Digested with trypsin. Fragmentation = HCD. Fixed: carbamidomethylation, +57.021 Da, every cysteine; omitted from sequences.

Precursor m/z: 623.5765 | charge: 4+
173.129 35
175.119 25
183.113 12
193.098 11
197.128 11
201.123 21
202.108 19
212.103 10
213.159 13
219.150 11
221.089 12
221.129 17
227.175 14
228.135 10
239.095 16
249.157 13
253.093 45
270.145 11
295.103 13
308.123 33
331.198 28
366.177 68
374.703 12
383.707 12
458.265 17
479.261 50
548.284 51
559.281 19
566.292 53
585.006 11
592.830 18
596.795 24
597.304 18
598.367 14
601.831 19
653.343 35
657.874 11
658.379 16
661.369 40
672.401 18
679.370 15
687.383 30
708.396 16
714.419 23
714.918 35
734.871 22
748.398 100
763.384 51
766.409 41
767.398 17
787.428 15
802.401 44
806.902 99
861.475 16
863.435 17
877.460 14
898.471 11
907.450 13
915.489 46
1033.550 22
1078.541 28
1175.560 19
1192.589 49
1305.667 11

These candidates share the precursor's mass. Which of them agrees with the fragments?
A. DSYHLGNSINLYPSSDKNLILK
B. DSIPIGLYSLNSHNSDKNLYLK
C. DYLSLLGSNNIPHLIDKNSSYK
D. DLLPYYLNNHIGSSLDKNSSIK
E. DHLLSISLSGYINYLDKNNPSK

E (DHLLSISLSGYINYLDKNNPSK).

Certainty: confident, 99%
Peak annotations: 173.129: internal-LS-CO, 183.113: internal-LS-H2O, 201.123: internal-LS, 212.103: internal-NP, 227.175: internal-LL, 228.135: internal-IN, 253.093: b2, 308.123: internal-SGY, 331.198: y3, 366.177: b3, 374.703: b7-H2O^2, 383.707: b7^2, 479.261: b4, 548.284: b5-H2O, 559.281: y5, 566.292: b5, 596.795: y10^2, 653.343: y11^2, 661.369: b6-H2O, 679.370: b6, 687.383: y6, 734.871: y12^2, 748.398: b7-H2O, 763.384: y13^2, 766.409: b7, 802.401: y7, 806.902: y14^2, 861.475: b8-H2O, 863.435: y15^2, 898.471: y8-NH3, 915.489: y8, 1078.541: y9, 1175.560: y10-NH3, 1192.589: y10, 1305.667: y11